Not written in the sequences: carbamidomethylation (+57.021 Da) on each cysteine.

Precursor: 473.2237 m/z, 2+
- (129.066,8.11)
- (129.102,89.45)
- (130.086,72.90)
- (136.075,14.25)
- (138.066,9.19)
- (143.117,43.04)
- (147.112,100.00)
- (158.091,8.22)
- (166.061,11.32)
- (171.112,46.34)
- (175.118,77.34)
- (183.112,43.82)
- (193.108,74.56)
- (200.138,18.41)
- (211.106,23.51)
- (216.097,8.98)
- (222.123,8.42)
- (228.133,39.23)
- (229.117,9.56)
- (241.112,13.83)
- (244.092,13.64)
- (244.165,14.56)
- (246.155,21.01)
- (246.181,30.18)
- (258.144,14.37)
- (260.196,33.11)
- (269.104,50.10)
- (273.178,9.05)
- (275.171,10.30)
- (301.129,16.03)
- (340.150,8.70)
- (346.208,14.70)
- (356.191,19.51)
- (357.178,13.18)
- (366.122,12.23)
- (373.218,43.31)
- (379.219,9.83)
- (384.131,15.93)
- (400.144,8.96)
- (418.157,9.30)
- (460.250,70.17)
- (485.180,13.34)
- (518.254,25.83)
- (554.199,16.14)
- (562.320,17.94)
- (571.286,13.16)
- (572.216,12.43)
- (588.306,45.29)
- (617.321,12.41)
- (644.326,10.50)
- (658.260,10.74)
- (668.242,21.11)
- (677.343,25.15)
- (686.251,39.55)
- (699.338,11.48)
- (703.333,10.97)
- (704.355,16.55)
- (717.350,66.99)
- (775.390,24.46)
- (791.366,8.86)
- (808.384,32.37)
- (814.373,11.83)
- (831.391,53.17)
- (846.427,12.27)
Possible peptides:
  HMDTSNIK | 99%
Modifications: none
Chemical formula: C38H64N12O14S
Calculated monoisotopic mass: 944.4386 Da
Share of listed intensity explained: 36%
From protein: Glycosyltransferase 8 domain-containing protein 1 (Glt8d1, Q6NSU3)
Neutral mass: 944.433 Da
Stretches of unproven order: none
Fragment annotation: 147.112 is y(1), 129.102 is y(1)-18, 130.086 is y(1)-17, 269.104 is b(2), 686.251 is b(6), 260.196 is y(2), 808.384 is y(7), 677.343 is y(6), 668.242 is b(6)-18, 562.320 is y(5), 554.199 is b(5)-18, 384.131 is b(3), 241.112 is a(2), 485.180 is b(4), 572.216 is b(5), 366.122 is b(3)-18, 658.260 is a(6), 418.157 is int DTSN, 791.366 is y(7)-17
Probably co-isolated: LNEQSPTR, charge 2, m/z 472.74; its peaks: 175.118 is y(1), 228.133 is b(2), 357.178 is b(3), 373.218 is y(3), 460.250 is y(4), 588.306 is y(5), 717.350 is y(6), 831.391 is y(7)

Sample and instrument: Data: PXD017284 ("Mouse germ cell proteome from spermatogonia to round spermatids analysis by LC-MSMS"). Sample from Mus musculus. Conditions of this sample: material: male germ cells; fraction: fraction 1. Enzymatic digestion was performed using trypsin. Instrument used: Q Exactive HF. Fragmentation used: HCD.